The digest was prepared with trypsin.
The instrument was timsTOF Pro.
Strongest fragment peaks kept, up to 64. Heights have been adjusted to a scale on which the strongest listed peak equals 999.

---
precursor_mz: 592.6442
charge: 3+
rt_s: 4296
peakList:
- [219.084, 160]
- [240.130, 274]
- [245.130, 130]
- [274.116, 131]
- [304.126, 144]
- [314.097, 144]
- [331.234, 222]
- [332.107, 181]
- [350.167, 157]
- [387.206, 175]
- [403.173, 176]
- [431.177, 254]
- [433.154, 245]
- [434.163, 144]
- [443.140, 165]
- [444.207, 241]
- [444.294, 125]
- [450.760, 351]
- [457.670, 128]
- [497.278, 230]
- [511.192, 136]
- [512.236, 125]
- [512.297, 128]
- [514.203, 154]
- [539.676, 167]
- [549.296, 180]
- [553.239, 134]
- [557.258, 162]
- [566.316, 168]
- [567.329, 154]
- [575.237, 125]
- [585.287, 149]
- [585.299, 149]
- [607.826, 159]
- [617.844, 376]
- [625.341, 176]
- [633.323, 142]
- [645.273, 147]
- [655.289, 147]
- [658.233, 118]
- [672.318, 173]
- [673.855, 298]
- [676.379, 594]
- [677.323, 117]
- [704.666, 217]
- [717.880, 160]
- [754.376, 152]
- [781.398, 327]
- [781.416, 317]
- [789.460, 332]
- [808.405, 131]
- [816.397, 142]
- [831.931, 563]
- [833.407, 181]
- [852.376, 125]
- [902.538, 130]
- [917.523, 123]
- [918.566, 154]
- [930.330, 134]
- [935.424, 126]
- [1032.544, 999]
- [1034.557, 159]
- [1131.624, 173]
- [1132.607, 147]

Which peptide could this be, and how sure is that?
LTSEDVVDQIC[Carbamidomethyl]K[Carbamidomethyl]LAK
Confidence: highly likely, 90%

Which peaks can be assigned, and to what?
mz,ion
1032.54,y8
676.38,y5
831.93,y14 2+
450.76,y7-NH3 2+
789.46,y6
781.40,y13 2+
431.18,internal-SEDV
433.15,internal-TSED
331.23,y3
332.11,internal-SED
1131.62,y9
566.32,y9 2+
314.10,internal-SED-H2O
917.52,y7

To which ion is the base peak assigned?
That peak, m/z 1032.544, is y8: the last 8 residues (DQICKLAK), charge 1+.

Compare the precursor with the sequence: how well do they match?
Theory gives m/z 592.6451; the error is then -1.5 ppm.

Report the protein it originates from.
Small ribosomal subunit protein uS15 (EDS130_LOCUS30007, A0A816GLX3, Adineta ricciae), residues 28 to 42 (other genes whose proteins hold it: 3).

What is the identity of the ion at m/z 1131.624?
m/z 1131.624 is y9: the last 9 residues (VDQICKLAK), charge 1+.